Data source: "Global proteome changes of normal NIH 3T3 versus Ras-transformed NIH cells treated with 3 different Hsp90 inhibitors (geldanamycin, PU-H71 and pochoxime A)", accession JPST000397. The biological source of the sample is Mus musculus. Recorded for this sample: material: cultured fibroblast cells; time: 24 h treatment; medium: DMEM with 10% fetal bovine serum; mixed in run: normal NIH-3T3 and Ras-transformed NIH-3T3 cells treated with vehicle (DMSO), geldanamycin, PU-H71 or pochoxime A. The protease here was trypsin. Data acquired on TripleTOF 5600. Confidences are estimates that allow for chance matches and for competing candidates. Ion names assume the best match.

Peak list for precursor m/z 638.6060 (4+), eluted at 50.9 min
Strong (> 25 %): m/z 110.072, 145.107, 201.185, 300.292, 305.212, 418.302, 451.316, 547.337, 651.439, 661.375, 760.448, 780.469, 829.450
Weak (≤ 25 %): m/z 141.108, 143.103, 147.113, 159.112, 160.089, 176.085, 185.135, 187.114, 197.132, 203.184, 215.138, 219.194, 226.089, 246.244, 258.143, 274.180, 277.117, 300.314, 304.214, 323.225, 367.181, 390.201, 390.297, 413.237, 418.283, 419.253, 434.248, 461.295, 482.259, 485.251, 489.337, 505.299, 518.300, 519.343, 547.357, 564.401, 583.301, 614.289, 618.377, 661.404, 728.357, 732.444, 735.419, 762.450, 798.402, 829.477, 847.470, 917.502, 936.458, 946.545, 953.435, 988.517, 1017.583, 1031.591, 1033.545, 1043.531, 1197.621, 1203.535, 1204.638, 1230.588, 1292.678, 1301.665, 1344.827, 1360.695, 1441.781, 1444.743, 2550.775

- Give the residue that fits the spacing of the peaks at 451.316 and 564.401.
  The peaks are 113.085 apart, matching leucine or isoleucine (L/I) with residue mass 113.084.

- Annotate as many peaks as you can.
  110.072 immonium H; 258.143 int(SVA); 305.212 cleaved tag; 390.201 int(LEF); 390.297 a(1); 413.237 int(VALE); 418.302 b(1); 451.316 y(1); 519.343 a(2); 547.337 b(2); 564.401 y(2); 651.439 y(3); 661.375 b(3); 760.448 b(4); 780.469 y(4); 829.477 b(5)-H2O; 847.470 b(5); 946.545 b(6); 1017.583 b(7)

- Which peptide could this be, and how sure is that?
    [iTRAQ8plex]-LENVSVALEFLDHESIK[iTRAQ8plex] [very high]

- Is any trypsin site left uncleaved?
  It has none.

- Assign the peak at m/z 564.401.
  The peak at m/z 564.401 is the ion y(2), which here means the last 2 residues (IK), charge 1+.